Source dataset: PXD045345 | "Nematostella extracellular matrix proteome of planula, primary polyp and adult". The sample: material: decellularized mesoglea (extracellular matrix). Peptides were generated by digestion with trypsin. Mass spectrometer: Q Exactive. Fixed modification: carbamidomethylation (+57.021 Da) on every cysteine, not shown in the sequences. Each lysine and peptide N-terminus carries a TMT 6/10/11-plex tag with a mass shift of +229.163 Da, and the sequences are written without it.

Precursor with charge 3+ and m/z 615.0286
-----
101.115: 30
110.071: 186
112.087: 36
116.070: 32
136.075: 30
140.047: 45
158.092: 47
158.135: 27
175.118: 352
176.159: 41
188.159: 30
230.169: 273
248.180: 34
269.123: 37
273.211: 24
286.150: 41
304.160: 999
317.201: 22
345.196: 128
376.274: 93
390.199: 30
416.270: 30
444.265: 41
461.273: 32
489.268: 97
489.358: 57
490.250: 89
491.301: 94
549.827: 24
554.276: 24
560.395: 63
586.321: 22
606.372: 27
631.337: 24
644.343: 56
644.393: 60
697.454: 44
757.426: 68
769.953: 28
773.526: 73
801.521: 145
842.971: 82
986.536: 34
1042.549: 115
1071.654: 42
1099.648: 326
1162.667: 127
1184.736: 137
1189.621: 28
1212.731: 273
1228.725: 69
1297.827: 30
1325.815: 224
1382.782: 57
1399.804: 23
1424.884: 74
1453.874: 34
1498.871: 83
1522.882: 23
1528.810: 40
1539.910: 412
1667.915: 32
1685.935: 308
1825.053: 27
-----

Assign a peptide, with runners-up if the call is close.
DVKPSNILVDER
Match confidence: confident

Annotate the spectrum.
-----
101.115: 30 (n/a)
110.071: 186 (n/a)
112.087: 36 (imm. R-NH3)
116.070: 32 (n/a)
136.075: 30 (n/a)
140.047: 45 (n/a)
158.092: 47 (y(1)-NH3)
158.135: 27 (n/a)
175.118: 352 (y(1))
176.159: 41 (n/a)
188.159: 30 (n/a)
230.169: 273 (tag ion)
248.180: 34 (n/a)
269.123: 37 (n/a)
273.211: 24 (n/a)
286.150: 41 (y(2)-H2O)
304.160: 999 (y(2))
317.201: 22 (a(1))
345.196: 128 (b(1))
376.274: 93 (n/a)
390.199: 30 (n/a)
416.270: 30 (a(2))
444.265: 41 (b(2))
461.273: 32 (n/a)
489.268: 97 (n/a)
489.358: 57 (n/a)
490.250: 89 (n/a)
491.301: 94 (n/a)
549.827: 24 (n/a)
554.276: 24 (n/a)
560.395: 63 (n/a)
586.321: 22 (n/a)
606.372: 27 (n/a)
631.337: 24 (y(5))
644.343: 56 (n/a)
644.393: 60 (n/a)
697.454: 44 (n/a)
757.426: 68 (n/a)
769.953: 28 (n/a)
773.526: 73 (a(3))
801.521: 145 (b(3))
842.971: 82 (n/a)
986.536: 34 (n/a)
1042.549: 115 (y(9))
1071.654: 42 (a(6))
1099.648: 326 (b(6))
1162.667: 127 (n/a)
1184.736: 137 (a(7))
1189.621: 28 (n/a)
1212.731: 273 (b(7))
1228.725: 69 (n/a)
1297.827: 30 (a(8))
1325.815: 224 (b(8))
1382.782: 57 (y(10)-NH3)
1399.804: 23 (y(10))
1424.884: 74 (b(9))
1453.874: 34 (n/a)
1498.871: 83 (y(11))
1522.882: 23 (b(10)-NH3)
1528.810: 40 (n/a)
1539.910: 412 (b(10))
1667.915: 32 (n/a)
1685.935: 308 (n/a)
1825.053: 27 (n/a)
-----

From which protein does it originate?
mitogen-activated protein kinase kinase (NEMVEDRAFT_v1g237148, A7SDX6), residues 185 to 196.

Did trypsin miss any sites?
No, none.